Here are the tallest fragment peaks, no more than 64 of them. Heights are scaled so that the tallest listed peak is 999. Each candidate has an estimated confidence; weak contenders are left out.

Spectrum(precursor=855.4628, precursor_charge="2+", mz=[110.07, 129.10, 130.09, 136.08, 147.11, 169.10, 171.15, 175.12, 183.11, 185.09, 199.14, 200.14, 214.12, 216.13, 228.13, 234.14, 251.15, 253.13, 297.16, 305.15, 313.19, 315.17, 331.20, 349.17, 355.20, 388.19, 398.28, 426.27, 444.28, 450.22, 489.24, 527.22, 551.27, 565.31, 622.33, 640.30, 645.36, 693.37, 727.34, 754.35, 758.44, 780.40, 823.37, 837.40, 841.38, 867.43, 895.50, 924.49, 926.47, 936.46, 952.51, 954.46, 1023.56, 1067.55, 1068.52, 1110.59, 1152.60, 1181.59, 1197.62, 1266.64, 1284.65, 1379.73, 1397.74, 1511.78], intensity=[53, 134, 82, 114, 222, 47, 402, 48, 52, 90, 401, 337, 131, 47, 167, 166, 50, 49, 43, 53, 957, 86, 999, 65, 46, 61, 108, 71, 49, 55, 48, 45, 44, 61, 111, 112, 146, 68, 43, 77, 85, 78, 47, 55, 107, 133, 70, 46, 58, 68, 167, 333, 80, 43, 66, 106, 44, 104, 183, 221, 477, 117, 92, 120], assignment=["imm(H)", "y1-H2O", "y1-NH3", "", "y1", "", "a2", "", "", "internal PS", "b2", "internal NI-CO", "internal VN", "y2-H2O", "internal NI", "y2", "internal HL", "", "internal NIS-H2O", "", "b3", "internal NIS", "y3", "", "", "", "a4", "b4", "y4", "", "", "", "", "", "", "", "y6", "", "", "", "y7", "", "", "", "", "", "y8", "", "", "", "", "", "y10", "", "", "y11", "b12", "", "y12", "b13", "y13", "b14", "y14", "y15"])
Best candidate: VVNISSSAGHLSNIPSK
Confidence: 99%
Alternatives: none close
Modified residues: none
Elemental formula: C73H124N22O25
Theoretical neutral mass: 1708.9108 Da
Cleavages seen: 14 of 16
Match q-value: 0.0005
Order taken from the database: A8-G9

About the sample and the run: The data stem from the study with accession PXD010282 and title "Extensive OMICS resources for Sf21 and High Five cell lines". The study's record names Spodoptera frugiperda and Trichoplusia ni. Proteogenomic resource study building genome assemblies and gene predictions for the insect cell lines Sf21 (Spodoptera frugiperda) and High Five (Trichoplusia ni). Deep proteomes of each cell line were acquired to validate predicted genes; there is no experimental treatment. Recorded for this sample: strain: Sf21; material: cells; extract: tryptic peptides, high pH reversed-phase prefractionated; method: MaxQuant Andromeda peak list, HCD FTMS. Peptides were generated by digestion with trypsin. Fragment peaks have been charge-reduced to 1+ wherever their charge could be determined.